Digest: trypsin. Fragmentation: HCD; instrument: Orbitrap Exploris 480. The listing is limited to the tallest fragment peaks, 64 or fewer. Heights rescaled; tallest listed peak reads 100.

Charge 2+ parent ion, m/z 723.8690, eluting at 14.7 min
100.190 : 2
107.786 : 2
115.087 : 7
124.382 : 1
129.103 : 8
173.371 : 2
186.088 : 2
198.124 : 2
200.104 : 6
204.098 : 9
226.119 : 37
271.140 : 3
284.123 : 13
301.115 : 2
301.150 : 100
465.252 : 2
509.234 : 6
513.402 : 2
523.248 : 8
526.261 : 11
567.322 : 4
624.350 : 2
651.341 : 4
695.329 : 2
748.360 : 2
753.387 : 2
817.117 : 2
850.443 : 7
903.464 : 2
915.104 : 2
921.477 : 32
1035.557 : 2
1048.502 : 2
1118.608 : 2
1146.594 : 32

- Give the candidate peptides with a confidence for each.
    AGAAKPAPDAAPQPQG - very strong, 99%

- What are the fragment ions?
  186.088 (y2-H2O), 198.124 (internal PQ-CO), 200.104 (b3), 204.098 (y2), 226.119 (internal PQ), 271.140 (b4), 284.123 (y3-NH3), 301.150 (y3), 509.234 (y5-NH3), 523.248 (internal PAPDAA), 526.261 (y5), 567.322 (b7), 850.443 (b10), 903.464 (b11-H2O), 921.477 (b11), 1048.502 (y11), 1146.594 (b13)

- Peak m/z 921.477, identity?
  m/z 921.477 represents b11, namely the first 11 residues (AGAAKPAPDAA), charge 1+.

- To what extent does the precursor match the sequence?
  Using the theoretical m/z of 723.8704, one obtains an error of -2.0 ppm.

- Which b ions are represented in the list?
  b3, b4, b7, b10, b11 and b13.